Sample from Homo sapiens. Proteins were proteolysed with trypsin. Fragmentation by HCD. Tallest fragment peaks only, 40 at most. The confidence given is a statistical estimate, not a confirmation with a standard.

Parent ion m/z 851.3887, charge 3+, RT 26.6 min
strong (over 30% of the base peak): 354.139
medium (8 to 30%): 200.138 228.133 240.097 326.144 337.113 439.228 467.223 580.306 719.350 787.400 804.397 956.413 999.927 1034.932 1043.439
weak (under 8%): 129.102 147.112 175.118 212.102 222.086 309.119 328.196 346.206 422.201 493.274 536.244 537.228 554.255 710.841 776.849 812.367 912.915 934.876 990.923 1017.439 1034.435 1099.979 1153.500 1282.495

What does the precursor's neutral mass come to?
2551.144 Da, where the mass equals 3 times (m/z − 1.00728).

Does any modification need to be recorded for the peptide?
Yes - cyclisation to pyroglutamate on the N-terminus.

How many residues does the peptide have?
It has 23 residues.

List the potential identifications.
(pyro)-QQNLSSSSNADQRPHDSHSFQAK
Match probability: 99%

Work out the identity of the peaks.
354.139 → b3
240.097 → b2
337.113 → b3-NH3
719.350 → y12++
439.228 → a4
467.223 → b4
804.397 → y7
200.138 → y2-H2O
228.133 → int(NL)
326.144 → a3
580.306 → y5
554.255 → b5
222.086 → b2-H2O
493.274 → y4
346.206 → y3
710.841 → y12-NH3++
129.102 → y1-H2O
212.102 → a2
912.915 → y16++
536.244 → b5-H2O
328.196 → y3-H2O
147.112 → y1
537.228 → b5-NH3

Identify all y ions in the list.
y1, y3, y4, y5, y7, y12 and y16.

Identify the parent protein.
SWI/SNF-related matrix-associated actin-dependent regulator of chromatin subfamily A-like protein 1 (SMARCAL1, Q9NZC9), residues 73 to 95.

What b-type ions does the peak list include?
b2, b3, b4 and b5.